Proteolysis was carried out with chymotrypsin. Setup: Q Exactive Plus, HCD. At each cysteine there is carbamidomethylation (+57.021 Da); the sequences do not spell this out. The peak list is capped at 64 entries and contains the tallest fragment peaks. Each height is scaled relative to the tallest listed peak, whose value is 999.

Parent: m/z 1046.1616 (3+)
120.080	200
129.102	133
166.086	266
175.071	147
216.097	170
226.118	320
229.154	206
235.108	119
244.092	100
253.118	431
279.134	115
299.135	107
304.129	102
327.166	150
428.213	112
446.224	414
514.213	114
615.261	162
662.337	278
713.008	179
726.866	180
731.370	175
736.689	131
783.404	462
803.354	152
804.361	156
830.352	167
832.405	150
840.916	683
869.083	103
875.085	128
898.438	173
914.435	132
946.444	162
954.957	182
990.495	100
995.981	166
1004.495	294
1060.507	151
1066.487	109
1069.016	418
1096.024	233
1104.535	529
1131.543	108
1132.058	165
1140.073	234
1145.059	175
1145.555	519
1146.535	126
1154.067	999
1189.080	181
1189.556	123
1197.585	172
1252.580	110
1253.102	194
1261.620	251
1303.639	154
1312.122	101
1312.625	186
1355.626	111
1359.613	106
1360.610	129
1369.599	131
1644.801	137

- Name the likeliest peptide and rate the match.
  QQERPIRNSVDELN(deam)NNVEAVSQTSSSSF
Estimated confidence: 90%

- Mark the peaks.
  b20 2+ (1154.067), b14 2+ (840.916), b19 2+ (1104.535), b20-NH3 2+ (1145.555), b13 2+ (783.404), y2 (253.118), b18 2+ (1069.016), b17 2+ (1004.495), b11 2+ (662.337), y1 (166.086), b22 2+ (1261.620), b19-NH3 2+ (1096.024), F immonium (120.080), b22-NH3 2+ (1253.102), b16 2+ (954.957), b21-NH3 2+ (1189.080), b12 2+ (726.866), b20-H2O 2+ (1145.059), b21 2+ (1197.585), internal SQ (216.097), y8 (830.352), b17-NH3 2+ (995.981), y6 (615.261), b16-NH3 2+ (946.444), b18-NH3 2+ (1060.507), b14-NH3 2+ (832.405), internal SS (175.071), y2-H2O (235.108), y5 (514.213)

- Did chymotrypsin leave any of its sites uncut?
  Yes, 1; the enzyme did not cut after L13.

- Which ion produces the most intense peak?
  You are looking at b20 2+ at m/z 1154.067, which corresponds to the first 20 residues (QQERPIRNSVDELNNNVEAV), charge 2+.

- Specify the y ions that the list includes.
  y1, y2, y5, y6 and y8.

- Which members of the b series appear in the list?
  b11, b12, b13, b14, b16, b17, b18, b19, b20, b21 and b22.